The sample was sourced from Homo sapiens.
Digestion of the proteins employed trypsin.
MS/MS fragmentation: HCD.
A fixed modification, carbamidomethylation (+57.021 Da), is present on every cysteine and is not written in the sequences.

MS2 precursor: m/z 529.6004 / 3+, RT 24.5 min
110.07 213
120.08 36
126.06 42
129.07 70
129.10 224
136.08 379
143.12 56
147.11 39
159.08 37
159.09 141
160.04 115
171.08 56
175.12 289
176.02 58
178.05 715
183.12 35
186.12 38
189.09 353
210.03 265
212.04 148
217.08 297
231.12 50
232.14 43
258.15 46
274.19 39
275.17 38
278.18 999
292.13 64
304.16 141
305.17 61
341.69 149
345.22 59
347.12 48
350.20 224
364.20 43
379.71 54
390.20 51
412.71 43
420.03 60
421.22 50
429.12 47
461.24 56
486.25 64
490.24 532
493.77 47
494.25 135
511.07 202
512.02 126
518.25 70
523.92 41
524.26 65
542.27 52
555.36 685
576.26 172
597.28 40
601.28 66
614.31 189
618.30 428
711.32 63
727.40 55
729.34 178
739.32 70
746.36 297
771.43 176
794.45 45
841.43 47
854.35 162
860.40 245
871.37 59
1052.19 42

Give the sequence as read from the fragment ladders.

The precursor at m/z 529.6004, charge 3+, has a neutral mass of 1585.779 Da.

y ladder (C-terminus first), start = water + proton (19.018):
y1 175.12: +156.10 = R
y2 304.16: +129.04 = E
y3 490.24: +186.08 = W
y4 618.30: +128.06 = Q
y5 746.36: +128.06 = Q
y6 860.40: +114.04 = N
Spacing between the final y ion and MH+: 726.39 = residues not identified by this step

b series, reading in from the N-terminus, initial value a proton (1.007):
b2 186.12: +185.11 = perhaps G + K (order unknown)
b4 486.25: +300.13 = perhaps H + Y, or N + W (order unknown)
b5 614.31: +128.06 = Q
b6 727.40: +113.09 = L/I
b7 841.43: +114.03 = N

Putting the steps together: (185.11 Da)(300.13 Da)QLNQQWER. This is not a full sequence. Each L may be isoleucine.

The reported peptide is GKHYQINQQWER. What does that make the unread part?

185.11: GK, 185.116 by calculation
300.13: HY, 300.122 by calculation
The whole peptide comes to 1585.775 Da, against 1585.779 measured.

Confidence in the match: 99%
Ions assigned: 175.12 [y1], 304.16 [y2], 490.24 [y3], 618.30 [y4], 746.36 [y5], 860.40 [y6], 186.12 [b2], 486.25 [b4], 614.31 [b5], 727.40 [b6], 364.20 [b6++], 841.43 [b7], 421.22 [b7++], 601.28 [y4-NH3], 729.34 [y5-NH3], 542.27 [y8-H2O++], 305.17 [b3-H2O], 597.28 [b5-NH3], 412.71 [b7-NH3++], 523.92 [prec-NH3+++], 110.07 [H immonium], 136.08 [Y immonium], 159.09 [W immonium], 524.26 [prec-NH3+++ M+1]